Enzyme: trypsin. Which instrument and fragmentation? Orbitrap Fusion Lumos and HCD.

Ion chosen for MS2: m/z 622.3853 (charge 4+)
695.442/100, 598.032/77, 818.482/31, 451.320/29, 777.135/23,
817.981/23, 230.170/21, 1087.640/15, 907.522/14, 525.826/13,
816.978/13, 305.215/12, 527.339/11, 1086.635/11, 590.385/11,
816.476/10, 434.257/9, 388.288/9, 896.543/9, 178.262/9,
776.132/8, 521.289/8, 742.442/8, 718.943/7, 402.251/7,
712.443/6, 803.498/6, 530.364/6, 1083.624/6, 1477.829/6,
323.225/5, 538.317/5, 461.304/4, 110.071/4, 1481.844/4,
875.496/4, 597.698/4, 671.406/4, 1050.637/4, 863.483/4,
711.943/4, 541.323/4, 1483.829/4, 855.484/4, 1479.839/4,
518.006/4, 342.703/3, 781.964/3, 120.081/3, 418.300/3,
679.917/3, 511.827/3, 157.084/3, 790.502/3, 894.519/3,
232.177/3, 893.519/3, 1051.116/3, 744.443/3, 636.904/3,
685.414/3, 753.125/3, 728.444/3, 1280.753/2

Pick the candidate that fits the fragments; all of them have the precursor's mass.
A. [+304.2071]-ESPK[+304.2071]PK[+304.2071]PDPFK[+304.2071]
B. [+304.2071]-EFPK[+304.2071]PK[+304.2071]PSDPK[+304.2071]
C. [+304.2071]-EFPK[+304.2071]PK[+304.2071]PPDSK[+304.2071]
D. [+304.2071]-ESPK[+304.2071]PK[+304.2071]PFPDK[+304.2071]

It is A, [+304.2071]-ESPK[+304.2071]PK[+304.2071]PDPFK[+304.2071]. Ion matches (b and y): 12 for A, 2 for B, 2 for C and 9 for D.

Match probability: 0.98
Peaks accounted for: immonium F = 120.081, tag ion = 305.215, b1 = 434.257, y1 = 451.320, b2 = 521.289, b4^2+ = 525.826, b6^3+ = 527.339, int. PK[+304.2071] = 530.364, b8^3+ = 598.032, y3 = 695.442, y7^2+ = 718.943, int. PK[+304.2071]PD = 742.442, b6^2+ = 790.502, b8^2+ = 896.543, y5 = 907.522, b4 = 1050.637